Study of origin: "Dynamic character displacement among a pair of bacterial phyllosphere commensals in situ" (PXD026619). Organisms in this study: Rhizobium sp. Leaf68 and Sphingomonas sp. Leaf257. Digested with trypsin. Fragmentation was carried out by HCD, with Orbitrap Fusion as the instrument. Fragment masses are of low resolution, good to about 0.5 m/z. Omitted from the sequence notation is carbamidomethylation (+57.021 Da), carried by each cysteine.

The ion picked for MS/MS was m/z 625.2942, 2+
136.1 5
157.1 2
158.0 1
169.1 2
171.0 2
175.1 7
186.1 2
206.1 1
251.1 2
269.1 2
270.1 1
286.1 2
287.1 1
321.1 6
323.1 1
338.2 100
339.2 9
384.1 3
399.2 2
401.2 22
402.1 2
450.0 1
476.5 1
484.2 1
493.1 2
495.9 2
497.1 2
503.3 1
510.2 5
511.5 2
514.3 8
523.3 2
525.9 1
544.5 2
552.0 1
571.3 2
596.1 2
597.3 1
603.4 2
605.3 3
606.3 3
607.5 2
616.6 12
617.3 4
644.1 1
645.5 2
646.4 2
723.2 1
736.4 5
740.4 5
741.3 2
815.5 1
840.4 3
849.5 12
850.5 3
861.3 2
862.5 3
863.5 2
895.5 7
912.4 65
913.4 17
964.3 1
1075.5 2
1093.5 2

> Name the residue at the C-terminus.
R = arginine.

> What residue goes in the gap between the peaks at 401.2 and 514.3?
A difference of 113.1 is observed; it matches leucine or isoleucine (L/I), residue mass 113.1.

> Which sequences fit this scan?
1. REDLPEGDYR (prob. 0.99)

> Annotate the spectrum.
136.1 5 immonium Y
157.1 2 y1-H2O
158.0 1 ?
169.1 2 ?
171.0 2 ?
175.1 7 y1
186.1 2 ?
206.1 1 ?
251.1 2 ?
269.1 2 b2-NH3
270.1 1 ?
286.1 2 ?
287.1 1 ?
321.1 6 y2-NH3
323.1 1 ?
338.2 100 y2
339.2 9 ?
384.1 3 b3-NH3
399.2 2 ?
401.2 22 b3
402.1 2 b3 13C
450.0 1 ?
476.5 1 ?
484.2 1 ?
493.1 2 y4-NH3
495.9 2 ?
497.1 2 ?
503.3 1 ?
510.2 5 y4
511.5 2 ?
514.3 8 b4
523.3 2 ?
525.9 1 ?
544.5 2 ?
552.0 1 ?
571.3 2 ?
596.1 2 ?
597.3 1 ?
603.4 2 ?
605.3 3 ?
606.3 3 ?
607.5 2 ?
616.6 12 precursor-H2O^2+
617.3 4 ?
644.1 1 ?
645.5 2 ?
646.4 2 ?
723.2 1 ?
736.4 5 y6
740.4 5 b6
741.3 2 b6 13C
815.5 1 ?
840.4 3 ?
849.5 12 y7
850.5 3 y7 13C
861.3 2 ?
862.5 3 ?
863.5 2 ?
895.5 7 b8-NH3
912.4 65 b8
913.4 17 b8 13C
964.3 1 ?
1075.5 2 ?
1093.5 2 ?

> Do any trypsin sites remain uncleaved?
No cut occurred after R1, so the count is 1.

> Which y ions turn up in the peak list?
y1, y2, y4, y6 and y7.

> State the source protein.
Aldo/keto reductase (N4G62_16395, A0ABU5LUJ3, Sphingomonas sanguinis), residues 219 to 228; it is shared, with other genes numbering 1.

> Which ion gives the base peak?
m/z 338.2 is labelled y2, which refers to the last 2 residues (YR), charge 1+.